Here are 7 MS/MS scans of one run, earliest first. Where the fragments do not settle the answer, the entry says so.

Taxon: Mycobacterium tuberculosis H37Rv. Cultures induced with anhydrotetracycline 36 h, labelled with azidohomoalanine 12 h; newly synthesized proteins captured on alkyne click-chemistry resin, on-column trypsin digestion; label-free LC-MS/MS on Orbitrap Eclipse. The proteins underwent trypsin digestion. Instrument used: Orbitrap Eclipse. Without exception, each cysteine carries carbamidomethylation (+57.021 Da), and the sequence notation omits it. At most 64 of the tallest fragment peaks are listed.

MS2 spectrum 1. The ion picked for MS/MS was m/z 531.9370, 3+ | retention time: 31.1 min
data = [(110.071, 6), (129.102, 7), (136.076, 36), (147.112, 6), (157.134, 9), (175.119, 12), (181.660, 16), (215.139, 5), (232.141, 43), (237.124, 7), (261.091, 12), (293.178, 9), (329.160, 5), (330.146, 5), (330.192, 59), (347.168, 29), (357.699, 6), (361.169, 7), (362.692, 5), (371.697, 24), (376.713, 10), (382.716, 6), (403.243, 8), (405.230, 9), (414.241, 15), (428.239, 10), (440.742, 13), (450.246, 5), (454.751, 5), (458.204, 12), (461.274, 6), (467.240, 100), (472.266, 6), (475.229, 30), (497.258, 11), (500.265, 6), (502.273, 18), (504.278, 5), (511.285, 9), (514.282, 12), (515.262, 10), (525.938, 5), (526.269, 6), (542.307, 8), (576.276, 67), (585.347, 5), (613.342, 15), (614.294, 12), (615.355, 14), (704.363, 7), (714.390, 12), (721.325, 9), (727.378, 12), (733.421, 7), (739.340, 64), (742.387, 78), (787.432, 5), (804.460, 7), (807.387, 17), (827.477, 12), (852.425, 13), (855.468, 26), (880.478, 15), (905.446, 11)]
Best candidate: no peptide assigned

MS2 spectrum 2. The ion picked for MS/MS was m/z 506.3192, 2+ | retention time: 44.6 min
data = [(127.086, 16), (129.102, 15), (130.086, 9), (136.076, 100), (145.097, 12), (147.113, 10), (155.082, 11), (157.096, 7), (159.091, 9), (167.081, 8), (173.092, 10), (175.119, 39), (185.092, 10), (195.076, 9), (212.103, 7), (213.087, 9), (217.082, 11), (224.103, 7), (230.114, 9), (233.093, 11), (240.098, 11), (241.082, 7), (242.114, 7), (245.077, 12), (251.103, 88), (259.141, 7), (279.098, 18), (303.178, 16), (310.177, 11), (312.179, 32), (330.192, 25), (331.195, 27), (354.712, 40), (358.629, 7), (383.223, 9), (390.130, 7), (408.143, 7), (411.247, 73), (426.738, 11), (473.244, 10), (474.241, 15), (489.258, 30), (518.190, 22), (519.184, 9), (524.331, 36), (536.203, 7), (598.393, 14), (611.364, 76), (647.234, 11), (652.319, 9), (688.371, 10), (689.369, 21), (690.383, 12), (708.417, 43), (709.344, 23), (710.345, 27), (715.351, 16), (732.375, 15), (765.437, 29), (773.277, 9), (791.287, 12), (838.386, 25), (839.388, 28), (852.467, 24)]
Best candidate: not identified
Part of the spectrum fits: ATEGYWAGR, charge 2, m/z 505.74; its peaks: b2 173.092, y1 175.119, y3 303.178, y4 489.258, y5 652.319, y6 709.344, y7 838.386

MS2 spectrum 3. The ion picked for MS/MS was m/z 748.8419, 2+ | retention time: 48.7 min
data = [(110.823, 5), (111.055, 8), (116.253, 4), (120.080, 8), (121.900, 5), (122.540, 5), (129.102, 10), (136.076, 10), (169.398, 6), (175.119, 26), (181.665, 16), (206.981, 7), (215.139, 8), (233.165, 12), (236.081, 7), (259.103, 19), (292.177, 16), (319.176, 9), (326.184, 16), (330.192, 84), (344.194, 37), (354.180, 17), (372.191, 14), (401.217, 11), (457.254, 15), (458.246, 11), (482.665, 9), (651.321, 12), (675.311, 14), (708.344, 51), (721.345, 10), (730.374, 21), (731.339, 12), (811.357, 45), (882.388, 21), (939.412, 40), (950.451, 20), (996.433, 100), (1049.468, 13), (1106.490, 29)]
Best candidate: unassigned

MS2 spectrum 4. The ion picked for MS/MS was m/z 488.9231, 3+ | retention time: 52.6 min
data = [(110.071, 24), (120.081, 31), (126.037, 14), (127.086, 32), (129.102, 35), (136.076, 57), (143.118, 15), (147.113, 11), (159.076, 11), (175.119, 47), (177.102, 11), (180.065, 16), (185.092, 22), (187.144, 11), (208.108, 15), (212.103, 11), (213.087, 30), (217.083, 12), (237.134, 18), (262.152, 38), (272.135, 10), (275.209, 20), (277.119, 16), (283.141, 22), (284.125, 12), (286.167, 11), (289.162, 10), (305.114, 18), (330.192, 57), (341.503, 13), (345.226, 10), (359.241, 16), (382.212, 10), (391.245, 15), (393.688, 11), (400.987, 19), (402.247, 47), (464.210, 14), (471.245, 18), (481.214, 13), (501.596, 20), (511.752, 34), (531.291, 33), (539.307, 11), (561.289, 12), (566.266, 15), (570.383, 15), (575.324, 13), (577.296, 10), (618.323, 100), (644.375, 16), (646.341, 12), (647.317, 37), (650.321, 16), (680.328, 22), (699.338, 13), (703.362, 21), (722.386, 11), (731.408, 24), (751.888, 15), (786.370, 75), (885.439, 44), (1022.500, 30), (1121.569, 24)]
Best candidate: no reliable match
Part of the spectrum fits: VAPDAPNAVVHVSCGHVAR, charge 4, m/z 489.75; its peaks: y1 175.119, y3 345.226, y5 539.307, y6 699.338, y7 786.370, y8 885.439, y9 1022.500, y10 1121.569

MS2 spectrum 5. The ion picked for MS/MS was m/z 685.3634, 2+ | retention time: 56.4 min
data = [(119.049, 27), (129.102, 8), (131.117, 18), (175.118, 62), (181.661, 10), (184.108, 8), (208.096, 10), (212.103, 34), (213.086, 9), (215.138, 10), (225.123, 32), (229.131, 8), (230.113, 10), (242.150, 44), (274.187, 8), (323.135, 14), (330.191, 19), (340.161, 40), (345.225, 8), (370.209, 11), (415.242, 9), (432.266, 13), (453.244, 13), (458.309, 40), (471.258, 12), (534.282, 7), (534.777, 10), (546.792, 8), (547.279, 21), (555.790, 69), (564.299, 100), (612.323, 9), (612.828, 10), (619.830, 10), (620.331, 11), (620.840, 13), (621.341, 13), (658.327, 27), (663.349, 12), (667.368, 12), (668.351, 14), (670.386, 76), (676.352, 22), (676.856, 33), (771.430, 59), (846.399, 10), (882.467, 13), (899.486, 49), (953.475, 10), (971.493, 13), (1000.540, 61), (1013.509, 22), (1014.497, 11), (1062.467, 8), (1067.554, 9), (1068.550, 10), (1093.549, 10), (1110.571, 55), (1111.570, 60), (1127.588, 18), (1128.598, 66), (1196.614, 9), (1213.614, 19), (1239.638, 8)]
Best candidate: unknown
Part of the spectrum fits: LQQTQTPDLAVR, charge 2, m/z 685.38; its peaks: y1 175.118, b2 242.150, y2 274.187, y3 345.225, b3 370.209, y4 458.309, b4 471.258, y6 670.386, y7 771.430, y9 1000.540, y10 1128.598

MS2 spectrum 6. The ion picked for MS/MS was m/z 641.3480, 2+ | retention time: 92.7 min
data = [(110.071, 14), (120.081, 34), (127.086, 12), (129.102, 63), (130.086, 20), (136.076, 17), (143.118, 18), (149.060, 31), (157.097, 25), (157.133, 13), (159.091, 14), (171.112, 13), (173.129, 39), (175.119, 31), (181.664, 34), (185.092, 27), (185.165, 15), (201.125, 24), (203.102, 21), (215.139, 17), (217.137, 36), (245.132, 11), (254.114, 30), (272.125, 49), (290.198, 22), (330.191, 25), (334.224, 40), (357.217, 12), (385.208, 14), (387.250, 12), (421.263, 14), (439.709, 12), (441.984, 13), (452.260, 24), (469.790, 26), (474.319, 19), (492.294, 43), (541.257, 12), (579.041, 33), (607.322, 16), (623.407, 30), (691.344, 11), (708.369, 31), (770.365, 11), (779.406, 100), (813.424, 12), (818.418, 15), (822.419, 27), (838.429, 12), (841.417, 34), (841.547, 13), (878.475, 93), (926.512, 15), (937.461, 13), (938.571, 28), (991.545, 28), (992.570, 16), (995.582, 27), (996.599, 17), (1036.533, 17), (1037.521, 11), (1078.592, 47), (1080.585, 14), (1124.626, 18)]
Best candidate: none found
Part of the spectrum fits: TTSIVATDLFGR, charge 2, m/z 640.85; its peaks: y1 175.119, b2 203.102, y4 492.294, y5 607.322, y6 708.369, y7 779.406, y8 878.475, y10 1078.592

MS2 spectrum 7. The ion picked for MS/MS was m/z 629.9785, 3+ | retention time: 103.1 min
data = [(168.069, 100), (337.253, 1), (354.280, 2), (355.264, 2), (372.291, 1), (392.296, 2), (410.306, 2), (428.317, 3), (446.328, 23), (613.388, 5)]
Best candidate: none found